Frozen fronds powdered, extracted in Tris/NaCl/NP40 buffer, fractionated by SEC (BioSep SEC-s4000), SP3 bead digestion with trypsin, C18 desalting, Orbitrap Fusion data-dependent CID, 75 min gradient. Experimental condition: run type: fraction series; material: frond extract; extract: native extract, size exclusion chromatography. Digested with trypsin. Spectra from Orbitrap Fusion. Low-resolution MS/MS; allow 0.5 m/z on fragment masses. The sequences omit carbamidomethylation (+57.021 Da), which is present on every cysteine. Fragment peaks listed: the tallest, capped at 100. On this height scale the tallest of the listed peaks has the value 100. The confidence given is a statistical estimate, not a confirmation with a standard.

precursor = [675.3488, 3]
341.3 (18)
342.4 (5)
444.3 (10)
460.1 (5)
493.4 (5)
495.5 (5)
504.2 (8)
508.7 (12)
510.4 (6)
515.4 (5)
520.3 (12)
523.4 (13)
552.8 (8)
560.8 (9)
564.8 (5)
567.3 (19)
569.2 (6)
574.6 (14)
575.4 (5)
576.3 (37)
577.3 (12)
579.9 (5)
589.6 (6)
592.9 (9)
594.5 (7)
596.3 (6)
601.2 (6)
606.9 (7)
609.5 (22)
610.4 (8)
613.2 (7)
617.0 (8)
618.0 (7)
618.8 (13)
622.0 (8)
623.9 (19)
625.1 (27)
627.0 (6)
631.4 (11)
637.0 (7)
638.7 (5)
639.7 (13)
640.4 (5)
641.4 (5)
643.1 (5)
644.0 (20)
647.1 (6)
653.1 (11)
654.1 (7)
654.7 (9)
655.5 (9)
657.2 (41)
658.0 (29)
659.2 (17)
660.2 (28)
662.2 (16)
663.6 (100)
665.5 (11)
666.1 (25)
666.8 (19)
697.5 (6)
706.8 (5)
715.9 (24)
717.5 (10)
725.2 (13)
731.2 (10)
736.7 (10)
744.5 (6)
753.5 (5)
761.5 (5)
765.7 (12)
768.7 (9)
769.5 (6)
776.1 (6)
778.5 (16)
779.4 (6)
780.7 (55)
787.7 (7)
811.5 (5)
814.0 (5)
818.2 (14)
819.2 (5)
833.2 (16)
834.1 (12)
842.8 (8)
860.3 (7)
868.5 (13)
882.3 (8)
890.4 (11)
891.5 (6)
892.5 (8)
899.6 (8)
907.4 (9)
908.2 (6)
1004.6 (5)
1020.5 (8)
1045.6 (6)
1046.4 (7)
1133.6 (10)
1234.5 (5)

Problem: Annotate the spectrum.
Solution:
y7	778.5
y9 +EL	1020.5
y11²⁺ +EV	625.1
y16²⁺	899.6
b9	1004.6
b10 +E	1133.6
b10²⁺	567.3
b11²⁺ +L	623.9
b14²⁺ +TTG	753.5
b15²⁺ +E	818.2
b16²⁺ +T	868.5
y5 or b5	576.3
b12-H2O²⁺ or y12-H2O²⁺	665.5
b13-H2O²⁺ or y13-H2O²⁺	715.9
y13²⁺ or b13²⁺	725.2
y7 iso1	779.4

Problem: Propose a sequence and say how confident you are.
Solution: {"IIDPHTVEVELTTGETNR": "very high"}